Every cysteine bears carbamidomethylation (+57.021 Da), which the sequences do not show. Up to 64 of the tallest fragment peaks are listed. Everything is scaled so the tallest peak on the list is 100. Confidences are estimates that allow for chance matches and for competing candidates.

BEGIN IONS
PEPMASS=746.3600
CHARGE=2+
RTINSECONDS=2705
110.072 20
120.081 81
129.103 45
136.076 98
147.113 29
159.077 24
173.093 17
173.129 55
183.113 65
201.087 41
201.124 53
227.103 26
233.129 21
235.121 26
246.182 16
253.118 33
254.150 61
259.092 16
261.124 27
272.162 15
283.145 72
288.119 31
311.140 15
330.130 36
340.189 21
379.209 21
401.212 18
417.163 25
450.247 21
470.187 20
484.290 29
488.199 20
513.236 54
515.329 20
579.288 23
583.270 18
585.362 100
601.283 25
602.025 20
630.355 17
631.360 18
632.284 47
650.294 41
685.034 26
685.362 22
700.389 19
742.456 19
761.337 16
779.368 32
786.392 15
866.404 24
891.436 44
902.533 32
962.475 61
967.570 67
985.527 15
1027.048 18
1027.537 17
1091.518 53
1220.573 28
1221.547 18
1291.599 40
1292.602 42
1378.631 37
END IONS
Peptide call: ISAEEALQHPYFS
Confidence: confident
Monoisotopic mass: 1490.7042 Da
Precursor error: +0.9 ppm
Species: Homo sapiens
Assignments:
mz,ion
136.08,imm Y
120.08,imm F
283.15,int YF-28
183.11,b2-18
254.15,b3-18
962.48,y8
173.13,a2
513.24,y4
1091.52,y9
201.12,b2
632.28,y5-18
891.44,y7
1292.60,y11 isotope
650.29,y5
201.09,int AE
1291.60,y11
1378.63,y12
330.13,int AEE
253.12,y2
288.12,int SAE
261.12,int PY
235.12,int HP
601.28,b6
417.16,int SAEE
159.08,int SA
379.21,int LQH
233.13,int PY-28
450.25,int ALQH
110.07,imm H
583.27,b6-18
173.09,int AE-28
259.09,int EE
272.16,b3
311.14,int YF

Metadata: Material from Homo sapiens was analysed. Peptide fragmentation: HCD.